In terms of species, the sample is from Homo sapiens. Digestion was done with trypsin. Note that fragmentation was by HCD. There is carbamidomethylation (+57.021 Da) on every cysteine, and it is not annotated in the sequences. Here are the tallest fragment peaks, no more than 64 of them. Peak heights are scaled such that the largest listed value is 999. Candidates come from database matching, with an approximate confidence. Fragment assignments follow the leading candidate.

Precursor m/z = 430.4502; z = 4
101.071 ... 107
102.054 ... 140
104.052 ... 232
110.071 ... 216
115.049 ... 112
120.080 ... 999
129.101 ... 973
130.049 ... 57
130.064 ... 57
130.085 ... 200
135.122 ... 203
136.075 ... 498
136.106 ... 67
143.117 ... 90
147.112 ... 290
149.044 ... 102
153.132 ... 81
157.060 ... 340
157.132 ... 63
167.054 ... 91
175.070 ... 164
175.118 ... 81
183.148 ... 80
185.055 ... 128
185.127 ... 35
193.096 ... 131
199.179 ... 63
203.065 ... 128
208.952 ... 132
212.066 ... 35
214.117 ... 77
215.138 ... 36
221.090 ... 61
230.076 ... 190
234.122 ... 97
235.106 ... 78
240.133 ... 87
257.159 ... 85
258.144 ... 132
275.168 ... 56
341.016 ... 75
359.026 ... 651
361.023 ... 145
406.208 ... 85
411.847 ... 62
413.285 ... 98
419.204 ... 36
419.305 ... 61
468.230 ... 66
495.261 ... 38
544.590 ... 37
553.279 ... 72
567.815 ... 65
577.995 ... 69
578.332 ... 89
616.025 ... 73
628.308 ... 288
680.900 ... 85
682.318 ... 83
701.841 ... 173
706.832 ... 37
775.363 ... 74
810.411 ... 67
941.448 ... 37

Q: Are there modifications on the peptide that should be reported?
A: Modifications to report: none.

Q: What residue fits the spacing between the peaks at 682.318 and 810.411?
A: The gap is 128.093, which matches lysine (K), residue mass 128.095.

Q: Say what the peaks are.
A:
- y1, 147.11
- y2, 275.17
- y3, 406.21
- y4, 553.28
- y5, 682.32
- y6, 810.41
- y7, 941.45
- y10^2+, 628.31
- y10^3+, 419.20
- y11^2+, 701.84
- y11^3+, 468.23
- y13^3+, 544.59
- b2, 203.07
- y1-H2O, 129.10
- y1-NH3, 130.09
- y2-H2O, 257.16
- y2-NH3, 258.14
- b2-H2O, 185.06
- a2, 175.07
- immonium Q, 101.07
- immonium E, 102.05
- immonium M, 104.05
- immonium F, 120.08

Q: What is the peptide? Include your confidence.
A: SDNFGEKMKEFMQK [99%]

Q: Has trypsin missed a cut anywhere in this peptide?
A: 2: after K7 and K9.

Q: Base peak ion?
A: m/z 120.080 = immonium F; the immonium ion of phenylalanine.

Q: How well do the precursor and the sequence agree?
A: m/z (calc) = 430.4524; error = -5.0 ppm.

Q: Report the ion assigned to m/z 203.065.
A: m/z 203.065, ion b2, the first 2 residues (SD), charge 1+.